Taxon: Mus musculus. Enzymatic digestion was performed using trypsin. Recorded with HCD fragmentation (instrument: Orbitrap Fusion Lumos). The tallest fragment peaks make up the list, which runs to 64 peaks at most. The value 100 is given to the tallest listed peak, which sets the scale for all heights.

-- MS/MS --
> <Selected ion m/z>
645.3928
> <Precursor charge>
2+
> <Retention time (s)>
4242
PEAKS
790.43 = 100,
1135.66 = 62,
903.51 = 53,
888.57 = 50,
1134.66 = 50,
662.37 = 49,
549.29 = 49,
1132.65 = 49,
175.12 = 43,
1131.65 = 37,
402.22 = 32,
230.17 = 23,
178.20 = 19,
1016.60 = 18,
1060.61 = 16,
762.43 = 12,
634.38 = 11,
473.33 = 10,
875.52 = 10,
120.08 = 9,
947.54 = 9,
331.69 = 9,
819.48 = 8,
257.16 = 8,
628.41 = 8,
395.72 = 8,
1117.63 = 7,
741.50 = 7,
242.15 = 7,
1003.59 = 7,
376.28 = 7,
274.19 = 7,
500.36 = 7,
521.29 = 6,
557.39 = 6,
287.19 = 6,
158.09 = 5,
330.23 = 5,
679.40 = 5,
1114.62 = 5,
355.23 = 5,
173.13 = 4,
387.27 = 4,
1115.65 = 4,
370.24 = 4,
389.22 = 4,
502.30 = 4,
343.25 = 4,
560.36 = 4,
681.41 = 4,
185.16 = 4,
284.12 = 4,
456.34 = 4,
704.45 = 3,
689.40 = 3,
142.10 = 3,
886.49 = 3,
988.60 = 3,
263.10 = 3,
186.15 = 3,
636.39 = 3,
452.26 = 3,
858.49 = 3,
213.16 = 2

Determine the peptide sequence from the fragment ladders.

The precursor, m/z 645.3928 with charge state 2+, has neutral mass 1288.771 Da.

y series | from C-terminus | start H2O + H+ (19.018):
y1 175.12: +156.10 = R
y2 274.19: +99.07 = V
y3 387.27: +113.08 = L/I
y4 500.36: +113.09 = L/I
y5 628.41: +128.05 = Q
y6 741.50: +113.09 = L/I
y7 888.57: +147.07 = F
y8 1003.59: +115.02 = D
Delta (MH+ - last y): 286.19 = G with the terminal +229.16

b series | from N-terminus | start H+ (1.007):
b1 287.19: +286.18 = G with the terminal +229.16
b2 402.22: +115.03 = D
b3 549.29: +147.07 = F
b4 662.37: +113.08 = L/I
b5 790.43: +128.06 = Q
b6 903.51: +113.08 = L/I
b7 1016.60: +113.09 = L/I
The last b ion falls 255.17 short of MH+ minus water, which corresponds to tentatively R + V, order unknown

The peptide comes out as [TMT6plex]-GDFIQLLVR, calculated mass 1288.771 Da. The steps do not tell L from I, so the letters chosen there are not shown by the ladders.

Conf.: 0.99
Fragment assignments:
120.08,imm F
158.09,y1-NH3
175.12,y1
185.16,int LV-CO
213.16,int LV
230.17,tag ion
242.15,int IQ
257.16,y2-NH3
263.10,int DF
274.19,y2
287.19,b1
355.23,int IQL
370.24,y3-NH3
387.27,y3
389.22,int FIQ
402.22,b2
500.36,y4
502.30,y8 2+
521.29,a3
549.29,b3
628.41,y5
634.38,a4
636.39,precursor-H2O 2+
662.37,b4
741.50,y6
762.43,a5
790.43,b5
875.52,a6
886.49,b6-NH3
888.57,y7
903.51,b6
988.60,a7
1003.59,y8
1016.60,b7